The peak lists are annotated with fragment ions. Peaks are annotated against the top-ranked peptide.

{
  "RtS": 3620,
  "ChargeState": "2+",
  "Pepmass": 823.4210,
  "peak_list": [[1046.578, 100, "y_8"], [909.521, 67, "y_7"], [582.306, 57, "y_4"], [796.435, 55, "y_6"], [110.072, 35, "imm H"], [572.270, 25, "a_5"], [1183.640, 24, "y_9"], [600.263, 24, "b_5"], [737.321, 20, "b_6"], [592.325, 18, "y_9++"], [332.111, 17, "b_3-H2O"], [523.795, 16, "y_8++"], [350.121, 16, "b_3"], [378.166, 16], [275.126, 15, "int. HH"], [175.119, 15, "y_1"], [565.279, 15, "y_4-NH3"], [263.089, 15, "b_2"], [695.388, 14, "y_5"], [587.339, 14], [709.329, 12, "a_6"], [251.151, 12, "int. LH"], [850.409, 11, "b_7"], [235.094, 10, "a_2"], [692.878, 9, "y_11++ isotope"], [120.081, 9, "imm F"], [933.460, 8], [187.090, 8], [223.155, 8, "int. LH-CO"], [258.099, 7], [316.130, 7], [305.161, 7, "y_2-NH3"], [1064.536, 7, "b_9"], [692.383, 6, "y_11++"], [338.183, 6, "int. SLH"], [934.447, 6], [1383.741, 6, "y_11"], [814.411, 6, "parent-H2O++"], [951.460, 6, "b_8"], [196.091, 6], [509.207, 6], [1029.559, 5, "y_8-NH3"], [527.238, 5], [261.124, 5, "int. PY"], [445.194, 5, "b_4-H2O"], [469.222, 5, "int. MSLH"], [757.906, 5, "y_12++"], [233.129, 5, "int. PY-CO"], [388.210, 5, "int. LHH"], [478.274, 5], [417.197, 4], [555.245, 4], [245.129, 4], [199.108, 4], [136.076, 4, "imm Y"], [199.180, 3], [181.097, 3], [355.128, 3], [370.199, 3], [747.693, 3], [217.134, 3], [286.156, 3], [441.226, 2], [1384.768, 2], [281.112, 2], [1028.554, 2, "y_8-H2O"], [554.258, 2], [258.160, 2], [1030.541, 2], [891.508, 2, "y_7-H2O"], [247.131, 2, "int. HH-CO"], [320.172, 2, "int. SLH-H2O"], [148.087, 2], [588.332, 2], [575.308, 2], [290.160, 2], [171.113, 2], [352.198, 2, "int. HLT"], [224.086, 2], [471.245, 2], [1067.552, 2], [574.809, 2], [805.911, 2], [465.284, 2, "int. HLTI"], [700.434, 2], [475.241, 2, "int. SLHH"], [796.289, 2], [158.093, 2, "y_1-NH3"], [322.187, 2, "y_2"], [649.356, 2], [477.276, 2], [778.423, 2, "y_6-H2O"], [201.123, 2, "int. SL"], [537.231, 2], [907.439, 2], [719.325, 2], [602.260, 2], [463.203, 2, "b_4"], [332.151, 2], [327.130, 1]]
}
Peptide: MMSLHHLTIPYFR (confidence 99%)
Modified residues: none; Chemical formula: C76H116N20O17S2; Calculated monoisotopic mass: 1644.8269 Da; Error: +0.3 ppm; Intensity explained: 81%; Bond coverage: 11 of 12; From protein: Alpha-1-antichymotrypsin (SERPINA3, P01011); Position in protein: 243-255

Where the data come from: Sample origin: Homo sapiens. The spectra were recorded with HCD fragmentation.